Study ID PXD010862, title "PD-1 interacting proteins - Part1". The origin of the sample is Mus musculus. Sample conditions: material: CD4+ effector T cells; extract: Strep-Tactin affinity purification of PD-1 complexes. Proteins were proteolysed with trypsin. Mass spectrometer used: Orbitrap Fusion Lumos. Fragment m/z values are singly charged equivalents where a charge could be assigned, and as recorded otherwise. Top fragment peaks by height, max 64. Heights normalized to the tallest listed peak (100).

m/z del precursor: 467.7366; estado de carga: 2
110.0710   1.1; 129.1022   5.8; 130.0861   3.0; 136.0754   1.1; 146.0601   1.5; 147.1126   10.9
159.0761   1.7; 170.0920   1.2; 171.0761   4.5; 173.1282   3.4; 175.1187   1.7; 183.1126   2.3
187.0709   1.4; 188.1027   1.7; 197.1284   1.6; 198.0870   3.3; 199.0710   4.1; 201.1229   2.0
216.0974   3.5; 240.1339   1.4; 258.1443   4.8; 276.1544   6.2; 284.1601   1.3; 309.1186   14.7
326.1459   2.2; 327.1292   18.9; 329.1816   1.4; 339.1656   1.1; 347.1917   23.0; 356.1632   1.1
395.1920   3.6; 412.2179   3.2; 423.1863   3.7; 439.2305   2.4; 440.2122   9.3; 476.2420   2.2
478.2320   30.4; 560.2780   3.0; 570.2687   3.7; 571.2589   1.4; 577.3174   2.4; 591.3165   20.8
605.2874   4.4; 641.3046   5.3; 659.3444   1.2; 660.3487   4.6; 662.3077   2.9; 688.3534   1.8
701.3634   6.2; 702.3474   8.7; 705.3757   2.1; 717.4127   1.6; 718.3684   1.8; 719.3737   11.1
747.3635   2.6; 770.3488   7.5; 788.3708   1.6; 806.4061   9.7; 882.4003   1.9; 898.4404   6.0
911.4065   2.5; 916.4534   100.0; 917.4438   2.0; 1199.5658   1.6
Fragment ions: {"147.11": "y1 +K", "276.15": "y2 +E", "347.19": "y3 +A", "478.23": "y4 +M", "591.32": "y5 +L", "719.37": "y6 +Q", "806.41": "y7 +S", "216.10": "b2 +QS", "129.10": "y1-H2O", "130.09": "y1-NH3", "258.14": "y2-H2O", "329.18": "y3-H2O", "701.36": "y6-H2O", "702.35": "y6-NH3", "395.19": "y7-NH3++", "198.09": "b2-H2O", "199.07": "b2-NH3", "326.15": "b3-H2O", "327.13": "b3-NH3", "439.23": "b4-H2O", "440.21": "b4-NH3", "570.27": "b5-H2O", "571.26": "b5-NH3", "641.30": "b6-H2O", "770.35": "b7-H2O", "188.10": "a2"}
Peptide call: QSQLMAEK 0.99
Explained intensity: 52%; Bonds covered: 7 of 7; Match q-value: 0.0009; From protein: Myosin-9 (Myh9, Q8VDD5); Location: 875-882; Taxon: Mus musculus; Measured neutral mass: 933.459 Da; Peptide ends: one end was not made by the enzyme; Order not fixed by the main ion series: none